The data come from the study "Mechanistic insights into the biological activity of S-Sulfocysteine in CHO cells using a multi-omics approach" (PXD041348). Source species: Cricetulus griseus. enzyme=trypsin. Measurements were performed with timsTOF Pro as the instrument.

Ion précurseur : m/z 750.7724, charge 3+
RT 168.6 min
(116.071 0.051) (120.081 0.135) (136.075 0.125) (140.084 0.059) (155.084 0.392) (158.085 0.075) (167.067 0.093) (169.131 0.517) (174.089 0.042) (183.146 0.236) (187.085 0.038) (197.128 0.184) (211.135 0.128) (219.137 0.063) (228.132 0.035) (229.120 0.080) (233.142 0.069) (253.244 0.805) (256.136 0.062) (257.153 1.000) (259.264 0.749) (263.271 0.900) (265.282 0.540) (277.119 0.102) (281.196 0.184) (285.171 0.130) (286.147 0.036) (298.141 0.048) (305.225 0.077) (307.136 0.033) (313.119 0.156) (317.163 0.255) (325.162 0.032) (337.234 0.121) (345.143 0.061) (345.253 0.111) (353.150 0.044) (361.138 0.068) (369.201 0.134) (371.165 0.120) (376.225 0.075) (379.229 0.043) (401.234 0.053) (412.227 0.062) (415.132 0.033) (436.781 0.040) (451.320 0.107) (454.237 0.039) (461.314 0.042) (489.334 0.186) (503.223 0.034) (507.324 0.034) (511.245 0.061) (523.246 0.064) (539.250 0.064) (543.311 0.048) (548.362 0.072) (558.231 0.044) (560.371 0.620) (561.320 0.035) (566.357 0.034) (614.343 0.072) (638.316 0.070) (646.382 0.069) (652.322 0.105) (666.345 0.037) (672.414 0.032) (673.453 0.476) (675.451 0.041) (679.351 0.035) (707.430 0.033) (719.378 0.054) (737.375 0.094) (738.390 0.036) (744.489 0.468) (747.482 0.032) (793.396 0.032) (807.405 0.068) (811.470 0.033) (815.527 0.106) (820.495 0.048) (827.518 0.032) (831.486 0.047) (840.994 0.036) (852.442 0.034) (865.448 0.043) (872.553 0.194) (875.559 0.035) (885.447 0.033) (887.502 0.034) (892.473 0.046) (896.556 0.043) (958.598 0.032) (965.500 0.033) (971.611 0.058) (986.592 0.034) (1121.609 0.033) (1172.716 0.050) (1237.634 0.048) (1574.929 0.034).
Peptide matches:
1. (+304.21)-AIAIAAGVPVVPGTDAPINSL: very high
Mods: a TMTpro tag on the N-terminus
Elemental formula: C96[13C]7H173N23[15N]2O30
Bonds covered: 9 of 20
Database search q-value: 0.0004
Precursor neutral mass: 2249.295 Da
Annotation: b2 (489.33), y5 (543.31), b3 (560.37), y6 (614.34), b4 (673.45), b5 (744.49), b6 (815.53), b7 (872.55), b8 (971.61)